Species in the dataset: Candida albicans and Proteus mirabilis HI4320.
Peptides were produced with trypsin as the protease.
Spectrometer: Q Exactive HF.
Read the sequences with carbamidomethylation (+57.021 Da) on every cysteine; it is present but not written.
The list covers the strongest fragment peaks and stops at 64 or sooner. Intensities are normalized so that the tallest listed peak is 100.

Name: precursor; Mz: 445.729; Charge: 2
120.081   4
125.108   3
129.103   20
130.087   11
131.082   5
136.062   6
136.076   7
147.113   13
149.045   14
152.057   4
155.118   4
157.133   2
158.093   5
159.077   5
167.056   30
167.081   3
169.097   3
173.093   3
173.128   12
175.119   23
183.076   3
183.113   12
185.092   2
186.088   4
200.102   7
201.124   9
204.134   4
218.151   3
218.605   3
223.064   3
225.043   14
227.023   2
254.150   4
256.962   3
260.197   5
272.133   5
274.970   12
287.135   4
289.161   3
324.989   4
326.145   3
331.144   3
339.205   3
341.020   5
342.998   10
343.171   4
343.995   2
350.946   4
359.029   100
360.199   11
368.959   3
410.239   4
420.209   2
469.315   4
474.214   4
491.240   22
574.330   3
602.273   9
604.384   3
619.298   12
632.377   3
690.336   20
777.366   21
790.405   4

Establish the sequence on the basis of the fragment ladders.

From precursor m/z 445.729 and charge 2+, the neutral mass comes to 889.443 Da.

Starting from water plus a proton (19.018), the y series reads from the C-terminus:
y1 175.119: +156.101 = R
y2 289.161: +114.042 = N
y3 360.199: +71.038 = A
y4 491.240: +131.041 = M
y5 619.298: +128.058 = Q
y6 690.336: +71.038 = A
y7 777.366: +87.030 = S
MH+ - last y ion: 113.08 = L/I

The match is the peptide LSAQMANR. Its calculated mass is 889.444 Da. Telling L from I takes more than these masses.

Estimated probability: 0.99
Matched peaks:
* 175.119 = y1
* 289.161 = y2
* 360.199 = y3
* 491.240 = y4
* 619.298 = y5
* 690.336 = y6
* 777.366 = y7
* 201.124 = b2
* 158.093 = y1-NH3
* 272.133 = y2-NH3
* 343.171 = y3-NH3
* 474.214 = y4-NH3
* 602.273 = y5-NH3
* 183.113 = b2-H2O
* 254.150 = b3-H2O
* 173.128 = a2
* 287.135 = internal-SAQ
* 331.144 = internal-AQM